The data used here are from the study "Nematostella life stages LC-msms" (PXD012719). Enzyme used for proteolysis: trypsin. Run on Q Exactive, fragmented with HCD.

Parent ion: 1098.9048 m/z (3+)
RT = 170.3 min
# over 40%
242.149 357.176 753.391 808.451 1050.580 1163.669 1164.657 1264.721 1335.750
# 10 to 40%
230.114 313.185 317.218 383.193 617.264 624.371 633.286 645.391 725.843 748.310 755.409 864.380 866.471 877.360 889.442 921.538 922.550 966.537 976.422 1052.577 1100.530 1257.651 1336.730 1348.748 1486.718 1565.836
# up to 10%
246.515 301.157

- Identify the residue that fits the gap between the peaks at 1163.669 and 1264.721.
  Measured gap 101.052 versus residue mass 101.048: a match to threonine (T).

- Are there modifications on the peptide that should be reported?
  No, there is none to report.

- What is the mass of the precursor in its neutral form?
  Neutral mass: 3293.693 Da; formula: (m/z − 1.00728) × 3.

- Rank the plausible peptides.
  LQDFEEDVKPLGDIMTQATIEIYNTIVAK
Probability: 0.90

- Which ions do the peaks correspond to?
  TQ internal: 230.114
b2: 242.149
y3: 317.218
b3: 357.176
PLGD internal: 383.193
b5: 633.286
y6: 645.391
y7: 808.451
b7: 877.360
y8: 921.538
b8: 976.422
y9: 1050.580
y10: 1163.669
y11: 1264.721
y12: 1335.750

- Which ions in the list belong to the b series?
  b2, b3, b5, b7 and b8.

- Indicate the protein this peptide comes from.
  Dynein axonemal heavy chain 2 (NEMVEDRAFT_v1g173194, A7SQG6), residues 2395 to 2423; the same sequence is also encoded elsewhere (other genes: 1).

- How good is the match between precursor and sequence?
  Error in ppm: +5.6 (calculated m/z 1098.8986).

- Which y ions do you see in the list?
  y3, y6, y7, y8, y9, y10, y11 and y12.